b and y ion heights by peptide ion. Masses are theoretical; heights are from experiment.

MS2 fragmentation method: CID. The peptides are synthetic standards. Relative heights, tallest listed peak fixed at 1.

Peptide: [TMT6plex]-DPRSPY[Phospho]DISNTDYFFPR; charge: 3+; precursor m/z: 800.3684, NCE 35
1. Ion at 272.172, int. 0.02 y2+
2. Ion at 299.679, int. 0.01 b3++
3. Ion at 343.195, int. 0.03 b4++
4. Ion at 345.197, int. 0.39 b1+
5. Ion at 419.240, int. 0.02 y3+
6. Ion at 442.250, int. 0.01 b2+
7. Ion at 473.227, int. 0.05 y7++
8. Ion at 513.236, int. 0.02 b6++
9. Ion at 530.248, int. 0.05 y8++
10. Ion at 566.309, int. 0.02 y4+
11. Ion at 570.750, int. 0.06 b7++
12. Ion at 573.764, int. 0.02 y9++
13. Ion at 598.351, int. 0.02 b3+
14. Ion at 627.292, int. 0.03 b8++
15. Ion at 630.306, int. 0.03 y10++
16. Ion at 670.808, int. 0.04 b9++
17. Ion at 685.383, int. 0.04 b4+
18. Ion at 687.820, int. 0.04 y11++
19. Ion at 727.829, int. 0.05 b10++
20. Ion at 729.372, int. 0.22 y5+
21. Ion at 778.353, int. 0.42 b11++
22. Ion at 782.436, int. 0.29 b5+
23. Ion at 809.335, int. 0.01 y12++
24. Ion at 835.867, int. 0.12 b12++
25. Ion at 844.399, int. 0.03 y6+
26. Ion at 857.861, int. 0.03 y13++
27. Ion at 901.377, int. 0.03 y14++
28. Ion at 917.398, int. 0.02 b13++
29. Ion at 945.446, int. 0.03 y7+
30. Ion at 979.428, int. 0.08 y15++
31. Ion at 990.933, int. 0.03 b14++
32. Ion at 1025.465, int. 0.01 b6+
33. Ion at 1027.954, int. 1.00 y16++
34. Ion at 1059.489, int. 0.02 y8+
35. Ion at 1064.467, int. 0.03 b15++
36. Ion at 1112.993, int. 0.05 b16++
37. Ion at 1146.521, int. 0.03 y9+
38. Ion at 1259.605, int. 0.07 y10+
39. Ion at 1714.715, int. 0.01 y13+

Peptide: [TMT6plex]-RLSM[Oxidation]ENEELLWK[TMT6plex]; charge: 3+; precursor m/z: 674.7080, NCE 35
1. Ion at 281.681, int. 0.01 y2++
2. Ion at 338.223, int. 0.03 y3++
3. Ion at 376.276, int. 0.39 y1+
4. Ion at 386.271, int. 0.04 b1+
5. Ion at 488.758, int. 0.02 b6++
6. Ion at 562.355, int. 1.00 y2+
7. Ion at 586.387, int. 0.41 b3+
8. Ion at 617.800, int. 0.02 b8++
9. Ion at 730.884, int. 0.51 b10++
10. Ion at 788.523, int. 0.17 y4+
11. Ion at 917.566, int. 0.08 y5+
12. Ion at 1046.608, int. 0.01 y6+
13. Ion at 1160.651, int. 0.03 y7+
14. Ion at 1234.594, int. 0.04 b8+
15. Ion at 1347.678, int. 0.03 b9+
16. Ion at 1460.762, int. 0.02 b10+

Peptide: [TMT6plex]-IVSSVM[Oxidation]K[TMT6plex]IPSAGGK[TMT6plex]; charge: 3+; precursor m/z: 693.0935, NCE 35
1. Ion at 343.254, int. 0.07 b1+
2. Ion at 490.319, int. 0.07 y3+
3. Ion at 561.356, int. 0.07 y4+
4. Ion at 610.378, int. 0.29 b7++
5. Ion at 666.920, int. 0.71 b8++
6. Ion at 745.441, int. 1.00 y6+
7. Ion at 818.479, int. 0.14 y12++
8. Ion at 868.013, int. 0.21 y13++

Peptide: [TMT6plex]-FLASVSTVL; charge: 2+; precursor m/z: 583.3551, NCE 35
1. Ion at 419.250, int. 0.03 y4+
2. Ion at 490.323, int. 0.06 b2+
3. Ion at 518.318, int. 1.00 y5+
4. Ion at 561.360, int. 0.37 b3+
5. Ion at 747.460, int. 0.06 b5+
6. Ion at 935.540, int. 0.09 b7+

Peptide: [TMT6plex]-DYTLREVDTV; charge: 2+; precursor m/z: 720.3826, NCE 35
1. Ion at 345.197, int. 0.06 b1+
2. Ion at 439.750, int. 0.04 b5++
3. Ion at 504.272, int. 0.05 b6++
4. Ion at 508.260, int. 0.02 b2+
5. Ion at 553.806, int. 0.04 b7++
6. Ion at 562.272, int. 0.06 y5+
7. Ion at 609.308, int. 0.04 b3+
8. Ion at 611.319, int. 1.00 b8++
9. Ion at 661.843, int. 0.08 b9++
10. Ion at 722.392, int. 0.02 b4+
11. Ion at 831.457, int. 0.01 y7+
12. Ion at 932.505, int. 0.02 y8+
13. Ion at 1095.568, int. 0.08 y9+

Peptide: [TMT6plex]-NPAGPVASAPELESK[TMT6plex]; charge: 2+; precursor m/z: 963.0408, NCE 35
1. Ion at 344.213, int. 0.27 b1+
2. Ion at 376.276, int. 0.06 y1+
3. Ion at 441.266, int. 0.07 b2+
4. Ion at 463.308, int. 0.19 y2+
5. Ion at 501.787, int. 0.01 y7++
6. Ion at 512.303, int. 0.17 b3+
7. Ion at 569.324, int. 0.22 b4+
8. Ion at 592.350, int. 0.09 y3+
9. Ion at 666.377, int. 0.03 b5+
10. Ion at 678.882, int. 0.02 y11++
11. Ion at 705.434, int. 0.17 y4+
12. Ion at 707.393, int. 0.02 y12++
13. Ion at 765.446, int. 0.21 b6+
14. Ion at 791.438, int. 0.19 y14++
15. Ion at 834.477, int. 0.05 y5+
16. Ion at 836.483, int. 0.22 b7+
17. Ion at 923.515, int. 0.19 b8+
18. Ion at 931.530, int. 1.00 y6+
19. Ion at 994.552, int. 0.21 b9+
20. Ion at 1002.567, int. 0.25 y7+
21. Ion at 1089.599, int. 0.41 y8+
22. Ion at 1091.605, int. 0.02 b10+
23. Ion at 1160.636, int. 0.32 y9+
24. Ion at 1220.647, int. 0.09 b11+
25. Ion at 1259.704, int. 0.04 y10+
26. Ion at 1333.731, int. 0.04 b12+
27. Ion at 1356.757, int. 0.30 y11+
28. Ion at 1413.779, int. 0.31 y12+
29. Ion at 1462.774, int. 0.11 b13+
30. Ion at 1484.816, int. 0.04 y13+
31. Ion at 1549.806, int. 0.03 b14+
32. Ion at 1581.869, int. 0.43 y14+